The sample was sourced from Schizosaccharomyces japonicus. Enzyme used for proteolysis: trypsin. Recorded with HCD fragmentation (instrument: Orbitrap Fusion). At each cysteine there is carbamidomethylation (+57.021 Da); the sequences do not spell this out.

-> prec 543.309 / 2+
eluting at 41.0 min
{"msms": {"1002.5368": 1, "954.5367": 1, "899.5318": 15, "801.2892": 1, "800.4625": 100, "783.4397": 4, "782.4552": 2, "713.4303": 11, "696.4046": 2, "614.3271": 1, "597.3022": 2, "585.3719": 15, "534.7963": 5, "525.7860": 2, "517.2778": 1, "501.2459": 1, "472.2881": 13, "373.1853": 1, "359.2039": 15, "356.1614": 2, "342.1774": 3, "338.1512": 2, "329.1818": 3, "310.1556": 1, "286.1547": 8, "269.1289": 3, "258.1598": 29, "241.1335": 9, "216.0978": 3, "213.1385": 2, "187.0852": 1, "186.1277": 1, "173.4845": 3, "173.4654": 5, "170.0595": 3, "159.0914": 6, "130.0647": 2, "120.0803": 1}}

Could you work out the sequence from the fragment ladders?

A precursor at m/z 543.309 with charge 2+ means a neutral mass of 1084.603 Da.

y series, C-terminal residue first, counted from water plus a proton (19.018):
y 359.2039: +340.1861 = a gap (residues unknown)
y 472.2881: +113.0842 = L/I
y 585.3719: +113.0838 = L/I
y 713.4303: +128.0584 = Q
y 800.4625: +87.0322 = S
y 899.5318: +99.0693 = V
Whole peptide (MH+) minus the last y ion: 186.08 = W

b series from the N-terminal end, starting value H+ (1.007):
b2 286.1547: +285.1474 = possibly E + R, or V + W (order not shown)
b3 373.1853: +87.0306 = S
b4 501.2459: +128.0606 = Q
b5 614.3271: +113.0812 = L/I

Putting the steps together: WVSQLL(340.1861 Da). This is not a full sequence. L stands for leucine or isoleucine, which have the same mass.

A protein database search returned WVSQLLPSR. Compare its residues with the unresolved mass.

Gap 340.1861 -> PSR (340.186)
Total: 1084.603 Da calculated, 1084.603 Da from the precursor.

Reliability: 99%
Matched peaks:
159.0914,Imm-W
216.0978,int(SQ)
258.1598,a2
286.1547,b2
329.1818,int(SQL)
342.1774,y3-NH3
359.2039,y3
373.1853,b3
472.2881,y4
501.2459,b4
534.7963,parent-NH3^2+
585.3719,y5
597.3022,b5-NH3
614.3271,b5
696.4046,y6-NH3
713.4303,y6
782.4552,y7-H2O
783.4397,y7-NH3
800.4625,y7
899.5318,y8